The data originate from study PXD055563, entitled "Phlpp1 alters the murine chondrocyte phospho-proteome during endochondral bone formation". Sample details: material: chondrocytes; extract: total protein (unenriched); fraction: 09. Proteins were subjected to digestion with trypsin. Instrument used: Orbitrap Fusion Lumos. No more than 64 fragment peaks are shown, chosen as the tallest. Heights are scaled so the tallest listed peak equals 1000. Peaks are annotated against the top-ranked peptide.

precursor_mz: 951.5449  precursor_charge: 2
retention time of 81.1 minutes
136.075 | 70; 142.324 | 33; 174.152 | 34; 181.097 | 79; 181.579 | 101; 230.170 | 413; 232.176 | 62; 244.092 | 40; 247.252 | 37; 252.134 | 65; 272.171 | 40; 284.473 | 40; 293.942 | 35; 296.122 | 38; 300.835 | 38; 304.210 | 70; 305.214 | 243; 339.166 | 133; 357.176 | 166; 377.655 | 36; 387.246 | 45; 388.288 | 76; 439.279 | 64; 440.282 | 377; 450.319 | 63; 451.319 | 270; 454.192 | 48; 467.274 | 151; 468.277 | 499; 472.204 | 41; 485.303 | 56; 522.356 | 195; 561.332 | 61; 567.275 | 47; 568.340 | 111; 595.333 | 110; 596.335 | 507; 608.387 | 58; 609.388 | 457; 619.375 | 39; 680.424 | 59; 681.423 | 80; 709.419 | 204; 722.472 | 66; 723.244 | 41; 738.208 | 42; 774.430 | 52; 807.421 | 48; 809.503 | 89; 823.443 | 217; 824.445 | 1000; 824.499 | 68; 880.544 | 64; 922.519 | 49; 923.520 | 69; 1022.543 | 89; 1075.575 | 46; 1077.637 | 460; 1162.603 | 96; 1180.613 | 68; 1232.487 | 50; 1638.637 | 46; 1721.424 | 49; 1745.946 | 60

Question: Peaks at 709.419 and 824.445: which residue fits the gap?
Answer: The difference is 115.026, which corresponds to aspartate (D), residue mass 115.027.

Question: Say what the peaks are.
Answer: y1 = 451.319, y2 = 522.356, y3 = 609.388, y4 = 722.472, y5 = 809.503, y6 = 880.544, b1 = 468.277, b2 = 596.335, b3 = 709.419, b4 = 824.445, b6 = 1022.543, b8 = 1180.613, b4-NH3 = 807.421, b7-H2O = 1075.575, b8-H2O = 1162.603, a1 = 440.282, a2 = 568.340, a3 = 681.423, internal QLD = 357.176, imm(Y) = 136.075, tag ion = 305.214

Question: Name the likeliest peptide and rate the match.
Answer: [TMTpro]-YQLDPTASISAK[TMTpro]
Assignment confidence: confident

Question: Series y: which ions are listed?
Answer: y1, y2, y3, y4, y5 and y6.

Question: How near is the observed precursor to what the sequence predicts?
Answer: Error in ppm: -0.1 (calculated m/z 951.5450).

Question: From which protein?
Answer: Non-selective voltage-gated ion channel VDAC2 (Vdac2, Q60930), residues 237 to 248.

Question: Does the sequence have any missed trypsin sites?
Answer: Missed cleavages: none.